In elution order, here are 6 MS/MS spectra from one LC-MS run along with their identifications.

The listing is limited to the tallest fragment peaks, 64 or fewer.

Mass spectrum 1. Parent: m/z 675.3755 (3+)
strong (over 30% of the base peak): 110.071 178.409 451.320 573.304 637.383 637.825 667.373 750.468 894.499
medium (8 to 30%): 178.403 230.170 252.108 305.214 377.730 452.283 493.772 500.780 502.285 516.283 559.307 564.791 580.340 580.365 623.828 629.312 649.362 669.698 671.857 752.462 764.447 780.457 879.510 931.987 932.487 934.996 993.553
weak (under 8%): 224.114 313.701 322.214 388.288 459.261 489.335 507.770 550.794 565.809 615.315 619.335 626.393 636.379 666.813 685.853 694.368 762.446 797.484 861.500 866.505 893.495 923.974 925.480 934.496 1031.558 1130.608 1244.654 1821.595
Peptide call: [TMTpro]-FQSINHNEIGEK[TMTpro]
P(correct): 0.99
Alternatives: nothing close
PTMs: a TMTpro tag on the N-terminus and a TMTpro tag on K12
Chemical formula: C77[13C]14H144N20[15N]4O27
From protein: Very large A-kinase anchor protein (CRYBG3, Q68DQ2)
Species: Homo sapiens
Ion assignments:
H immonium: 110.071
internal NH-CO: 224.114
internal NH: 252.108
whole tag: 305.214
y1: 451.320
b1: 452.283
b6-NH3++: 507.770
b6++: 516.283
b7-NH3++: 564.791
y7++: 565.809
b7++: 573.304
b2: 580.340
y2: 580.365
b8-NH3++: 629.312
y3: 637.383
b8++: 637.825
b3-H2O: 649.362
b3: 667.373
parent-NH3+++: 669.698
b9-NH3++: 685.853
b9++: 694.368
y4: 750.468
a4: 752.462
b4-H2O: 762.446
b4: 780.457
y5-H2O: 861.500
a5: 866.505
y5: 879.510
b5: 894.499
y6: 993.553
b6: 1031.558
y7: 1130.608
y8: 1244.654

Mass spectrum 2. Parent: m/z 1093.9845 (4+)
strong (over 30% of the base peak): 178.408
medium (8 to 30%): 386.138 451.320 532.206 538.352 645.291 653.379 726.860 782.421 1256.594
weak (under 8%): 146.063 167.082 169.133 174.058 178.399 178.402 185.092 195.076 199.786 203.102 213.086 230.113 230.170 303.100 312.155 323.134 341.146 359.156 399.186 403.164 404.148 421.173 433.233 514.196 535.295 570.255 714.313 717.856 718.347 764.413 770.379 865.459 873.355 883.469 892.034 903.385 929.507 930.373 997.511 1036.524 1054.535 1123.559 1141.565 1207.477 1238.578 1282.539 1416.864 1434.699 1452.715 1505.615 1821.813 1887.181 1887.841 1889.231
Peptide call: [Acetyl]-METQLSNGPTC[Carbamidomethyl]NNTANGPTTINNNC[Carbamidomethyl]SSPVDSGNTEDSK[TMTpro]
P(correct): 0.90
Alternatives: nothing close
PTMs: acetylation on the N-terminus, carbamidomethylation on C11, carbamidomethylation on C25 and a TMTpro tag on K38
Chemical formula: C166[13C]7H279N51[15N]2O73S3
From protein: ELAV-like protein 2 (ELAVL2, Q12926)
Species: Homo sapiens
Ion assignments:
a1: 146.063
internal SP-H2O: 167.082
b1: 174.058
internal SP: 185.092
internal TT: 203.102
internal TQ: 230.113
b2: 303.100
internal PVD: 312.155
internal ETQ-H2O: 341.146
internal ETQ: 359.156
b3-H2O: 386.138
internal SPVD: 399.186
b3: 404.148
y5-H2O++: 433.233
y1: 451.320
b4-H2O: 514.196
b4: 532.206
y2: 538.352
internal PVDSGN: 570.255
b5: 645.291
y3: 653.379
b6-H2O: 714.313
y11-H2O++: 717.856
y11-NH3++: 718.347
y11++: 726.860
y4-H2O: 764.413
y12++: 770.379
y4: 782.421
y5-H2O: 865.459
y5: 883.469
b8: 903.385
y6: 997.511
y7-H2O: 1036.524
y7: 1054.535
y8-H2O: 1123.559
y8: 1141.565
y9-H2O: 1238.578
y9: 1256.594
y11-H2O: 1434.699
y11: 1452.715

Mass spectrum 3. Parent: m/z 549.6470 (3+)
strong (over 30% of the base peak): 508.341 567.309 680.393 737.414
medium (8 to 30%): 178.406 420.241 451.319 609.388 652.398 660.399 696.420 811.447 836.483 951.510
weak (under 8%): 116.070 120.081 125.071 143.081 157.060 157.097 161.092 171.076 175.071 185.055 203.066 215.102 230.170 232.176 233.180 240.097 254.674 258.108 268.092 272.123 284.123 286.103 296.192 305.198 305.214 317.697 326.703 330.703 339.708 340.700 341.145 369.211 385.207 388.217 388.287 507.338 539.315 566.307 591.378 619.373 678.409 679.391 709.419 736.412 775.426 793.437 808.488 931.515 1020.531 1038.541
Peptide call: [TMTpro]-DFIGVDSTGK[TMTpro]
P(correct): 0.99
Alternatives: nothing close
PTMs: a TMTpro tag on the N-terminus and a TMTpro tag on K10
Chemical formula: C61[13C]14H121N13[15N]4O23
From protein: Translation initiation factor eIF2B subunit gamma (EIF2B3, Q9NR50)
Species: Homo sapiens
Ion assignments:
F immonium: 120.081
internal GV: 157.097
internal DS-CO: 175.071
internal DS-H2O: 185.055
internal DS: 203.066
internal VD: 215.102
y2++: 254.674
internal GVD: 272.123
y3-H2O++: 296.192
y3++: 305.198
whole tag: 305.214
y4-H2O++: 339.708
internal IGVD: 385.207
b1: 420.241
y1: 451.319
y2: 508.341
a2: 539.315
b2: 567.309
y3-H2O: 591.378
y3: 609.388
a3: 652.398
y4-H2O: 678.409
y4-NH3: 679.391
b3: 680.393
y4: 696.420
a4: 709.419
b4: 737.414
y5-H2O: 793.437
a5: 808.488
y5: 811.447
b5: 836.483
b6: 951.510
b7-H2O: 1020.531
b7: 1038.541

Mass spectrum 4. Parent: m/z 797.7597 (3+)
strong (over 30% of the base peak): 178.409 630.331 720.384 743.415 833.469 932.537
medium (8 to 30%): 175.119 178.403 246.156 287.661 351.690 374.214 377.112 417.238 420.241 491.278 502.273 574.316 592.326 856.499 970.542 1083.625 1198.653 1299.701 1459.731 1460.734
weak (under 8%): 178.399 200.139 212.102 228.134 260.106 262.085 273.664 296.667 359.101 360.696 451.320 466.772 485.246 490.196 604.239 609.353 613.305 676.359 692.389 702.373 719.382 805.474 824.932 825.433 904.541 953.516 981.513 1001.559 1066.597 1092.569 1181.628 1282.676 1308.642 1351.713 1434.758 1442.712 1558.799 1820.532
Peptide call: [TMTpro]-DATQLVC[Carbamidomethyl]TDLNLLQQQAR
P(correct): 0.99
Alternatives: nothing close
PTMs: a TMTpro tag on the N-terminus and carbamidomethylation on C7
Chemical formula: C94[13C]7H172N28[15N]2O34S
From protein: Ectopic P granules protein 5 homolog (EPG5, Q9HCE0)
Species: Homo sapiens
Ion assignments:
y1: 175.119
internal LN-CO: 200.139
internal LN: 228.134
y2: 246.156
internal VC[Carbamidomethyl]: 260.106
internal C[Carbamidomethyl]T: 262.085
internal C[Carbamidomethyl]TD-H2O: 359.101
y3: 374.214
internal C[Carbamidomethyl]TD: 377.112
b1: 420.241
y4-NH3: 485.246
internal C[Carbamidomethyl]TDL: 490.196
b2: 491.278
y4: 502.273
b3-H2O: 574.316
b3: 592.326
y5-NH3: 613.305
y5: 630.331
a4: 692.389
b4-H2O: 702.373
b4: 720.384
y6: 743.415
a5: 805.474
b5: 833.469
y7: 856.499
a6: 904.541
b6: 932.537
y8-NH3: 953.516
y8: 970.542
y9-NH3: 1066.597
y9: 1083.625
b7: 1092.569
y10-NH3: 1181.628
y10: 1198.653
y11-NH3: 1282.676
y11: 1299.701
b9: 1308.642
y12-NH3: 1442.712
y12: 1459.731
y12 isotope: 1460.734
y13: 1558.799

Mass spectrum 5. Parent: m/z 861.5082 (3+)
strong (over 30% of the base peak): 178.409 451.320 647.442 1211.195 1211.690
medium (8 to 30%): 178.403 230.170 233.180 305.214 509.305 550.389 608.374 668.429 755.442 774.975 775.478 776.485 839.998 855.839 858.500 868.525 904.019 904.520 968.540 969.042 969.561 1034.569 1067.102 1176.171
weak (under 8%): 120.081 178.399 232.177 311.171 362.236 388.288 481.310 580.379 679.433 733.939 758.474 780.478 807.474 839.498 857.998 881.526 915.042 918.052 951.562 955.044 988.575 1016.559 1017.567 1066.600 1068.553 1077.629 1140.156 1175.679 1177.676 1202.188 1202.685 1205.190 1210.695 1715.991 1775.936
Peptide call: [TMTpro]-GFVFITFK[TMTpro]EEEPVK[TMTpro]
P(correct): 0.99
Alternatives: nothing close
PTMs: a TMTpro tag on the N-terminus, a TMTpro tag on K8 and a TMTpro tag on K14
Chemical formula: C105[13C]21H195N19[15N]6O31
From protein: Heterogeneous nuclear ribonucleoprotein A/B (HNRNPAB, Q99729)
Species: Homo sapiens
Ion assignments:
F immonium: 120.081
whole tag: 305.214
b1: 362.236
y1: 451.320
a2: 481.310
b2: 509.305
y2: 550.389
a3: 580.379
b3: 608.374
y3: 647.442
y7++: 733.939
b4: 755.442
y4-H2O: 758.474
b8++: 774.975
b8++ isotope: 775.478
y4: 776.485
y8++: 807.474
b9++: 839.498
b9++ isotope: 839.998
parent-NH3+++: 855.839
y9++: 857.998
y9++ isotope: 858.500
b5: 868.525
b10++: 904.019
b10++ isotope: 904.520
b6-H2O: 951.562
b11++: 968.540
b11++ isotope: 969.042
y6-H2O: 1016.559
y6: 1034.569
b13++: 1066.600
b13++ isotope: 1067.102

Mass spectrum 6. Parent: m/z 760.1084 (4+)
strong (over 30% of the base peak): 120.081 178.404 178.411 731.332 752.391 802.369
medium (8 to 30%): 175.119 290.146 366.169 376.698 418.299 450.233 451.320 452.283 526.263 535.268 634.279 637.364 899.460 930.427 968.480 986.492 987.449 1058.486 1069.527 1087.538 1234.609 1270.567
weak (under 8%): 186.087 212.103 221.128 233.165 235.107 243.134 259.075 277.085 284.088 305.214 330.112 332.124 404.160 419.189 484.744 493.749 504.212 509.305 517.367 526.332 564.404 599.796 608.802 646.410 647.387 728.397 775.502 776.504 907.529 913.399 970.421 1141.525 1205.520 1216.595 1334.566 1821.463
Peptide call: [TMTpro]-FGQDFSTFLEAGVEM[Oxidation]AGQAPSQEDR
P(correct): 0.99
Alternatives: nothing close
PTMs: a TMTpro tag on the N-terminus and oxidation on M15
Chemical formula: C125[13C]7H198N32[15N]2O46S
From protein: Talin-1 (TLN1, Q9Y490)
Species: Homo sapiens
Ion assignments:
F immonium: 120.081
y1: 175.119
internal GQ: 186.087
internal FS: 235.107
internal LE: 243.134
internal EM[Oxidation]-H2O: 259.075
internal EM[Oxidation]: 277.085
y2: 290.146
whole tag: 305.214
y6++: 366.169
internal M[Oxidation]AGQ: 404.160
y3: 419.189
b1: 452.283
b2: 509.305
y5: 634.279
b3: 637.364
y6: 731.332
b4: 752.391
y7: 802.369
b5: 899.460
y8-NH3: 913.399
y8: 930.427
b6-H2O: 968.480
y9-NH3: 970.421
b6: 986.492
y9: 987.449
y10: 1058.486
b7-H2O: 1069.527
b7: 1087.538
y11-CH4SO: 1141.525
y11: 1205.520
b8-H2O: 1216.595
b8: 1234.609
y12-CH4SO: 1270.567
y12: 1334.566

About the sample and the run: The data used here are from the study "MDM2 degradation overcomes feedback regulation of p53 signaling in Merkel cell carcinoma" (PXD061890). The sample was taken from Homo sapiens. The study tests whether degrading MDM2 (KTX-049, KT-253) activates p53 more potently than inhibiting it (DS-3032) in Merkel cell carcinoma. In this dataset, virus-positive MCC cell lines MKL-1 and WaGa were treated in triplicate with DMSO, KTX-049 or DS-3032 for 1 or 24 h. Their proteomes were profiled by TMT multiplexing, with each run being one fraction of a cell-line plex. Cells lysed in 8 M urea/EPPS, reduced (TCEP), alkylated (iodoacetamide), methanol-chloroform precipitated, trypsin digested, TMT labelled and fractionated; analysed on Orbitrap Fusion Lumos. The peptides come from proteins digested with trypsin. Mass spectrometer: Orbitrap Fusion Lumos. Fragmentation method: HCD.